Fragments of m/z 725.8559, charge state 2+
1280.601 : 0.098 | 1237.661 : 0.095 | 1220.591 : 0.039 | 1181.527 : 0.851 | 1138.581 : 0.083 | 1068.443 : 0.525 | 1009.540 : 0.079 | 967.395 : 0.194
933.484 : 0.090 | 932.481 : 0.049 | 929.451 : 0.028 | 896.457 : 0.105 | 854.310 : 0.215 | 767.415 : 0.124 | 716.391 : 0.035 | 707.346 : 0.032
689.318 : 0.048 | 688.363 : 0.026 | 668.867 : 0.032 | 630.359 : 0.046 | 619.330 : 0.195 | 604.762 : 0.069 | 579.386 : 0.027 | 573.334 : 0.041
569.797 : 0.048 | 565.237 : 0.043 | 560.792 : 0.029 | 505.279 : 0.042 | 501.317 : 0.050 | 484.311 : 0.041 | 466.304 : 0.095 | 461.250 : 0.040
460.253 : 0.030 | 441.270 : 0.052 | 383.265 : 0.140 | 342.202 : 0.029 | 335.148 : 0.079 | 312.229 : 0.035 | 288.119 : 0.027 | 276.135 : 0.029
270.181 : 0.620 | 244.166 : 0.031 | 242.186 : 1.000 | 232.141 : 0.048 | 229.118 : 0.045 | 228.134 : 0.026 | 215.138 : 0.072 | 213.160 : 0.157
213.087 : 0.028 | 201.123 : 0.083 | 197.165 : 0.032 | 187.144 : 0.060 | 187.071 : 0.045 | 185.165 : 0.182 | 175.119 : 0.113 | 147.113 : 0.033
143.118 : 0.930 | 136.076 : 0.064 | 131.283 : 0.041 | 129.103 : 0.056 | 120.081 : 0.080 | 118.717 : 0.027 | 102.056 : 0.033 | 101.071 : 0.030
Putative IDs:
#1 (cam)-IVITLEC(cam)TEC(cam)R, probability 0.45
#2 (cam)-LVITLEC(cam)TEC(cam)R, probability 0.45
Leucine and isoleucine cannot be told apart here.
Precursor neutral mass: 1449.697 Da
Peak identities (top candidate):
1280.601 : 0.098 = y10 | 1237.661 : 0.095 = ? | 1220.591 : 0.039 = ? | 1181.527 : 0.851 = y9 | 1138.581 : 0.083 = ? | 1068.443 : 0.525 = y8 | 1009.540 : 0.079 = ? | 967.395 : 0.194 = y7
933.484 : 0.090 = ? | 932.481 : 0.049 = ? | 929.451 : 0.028 = ? | 896.457 : 0.105 = ? | 854.310 : 0.215 = y6 | 767.415 : 0.124 = ? | 716.391 : 0.035 = ? | 707.346 : 0.032 = ?
689.318 : 0.048 = ? | 688.363 : 0.026 = ? | 668.867 : 0.032 = ? | 630.359 : 0.046 = ? | 619.330 : 0.195 = ? | 604.762 : 0.069 = ? | 579.386 : 0.027 = b5-H2O | 573.334 : 0.041 = ?
569.797 : 0.048 = ? | 565.237 : 0.043 = y4 | 560.792 : 0.029 = ? | 505.279 : 0.042 = ? | 501.317 : 0.050 = ? | 484.311 : 0.041 = b4 | 466.304 : 0.095 = b4-H2O | 461.250 : 0.040 = ?
460.253 : 0.030 = ? | 441.270 : 0.052 = ? | 383.265 : 0.140 = b3 | 342.202 : 0.029 = ? | 335.148 : 0.079 = y2 | 312.229 : 0.035 = ? | 288.119 : 0.027 = ? | 276.135 : 0.029 = ?
270.181 : 0.620 = b2 | 244.166 : 0.031 = ? | 242.186 : 1.000 = a2 | 232.141 : 0.048 = ? | 229.118 : 0.045 = ? | 228.134 : 0.026 = ? | 215.138 : 0.072 = internal-IT | 213.160 : 0.157 = internal-VI
213.087 : 0.028 = ? | 201.123 : 0.083 = ? | 197.165 : 0.032 = ? | 187.144 : 0.060 = internal-IT-CO | 187.071 : 0.045 = ? | 185.165 : 0.182 = internal-VI-CO | 175.119 : 0.113 = y1 | 147.113 : 0.033 = ?
143.118 : 0.930 = a1 | 136.076 : 0.064 = ? | 131.283 : 0.041 = ? | 129.103 : 0.056 = ? | 120.081 : 0.080 = ? | 118.717 : 0.027 = ? | 102.056 : 0.033 = immonium E | 101.071 : 0.030 = ?

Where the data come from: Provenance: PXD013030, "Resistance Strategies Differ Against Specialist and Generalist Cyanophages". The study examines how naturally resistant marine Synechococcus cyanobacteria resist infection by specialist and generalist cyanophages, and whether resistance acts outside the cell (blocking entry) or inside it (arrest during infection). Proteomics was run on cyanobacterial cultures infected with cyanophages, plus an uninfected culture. The sample: organism: Synechococcus; treatment: cyanophage infection. Protease used: trypsin. The instrument in this experiment was Q Exactive; ions were fragmented by HCD.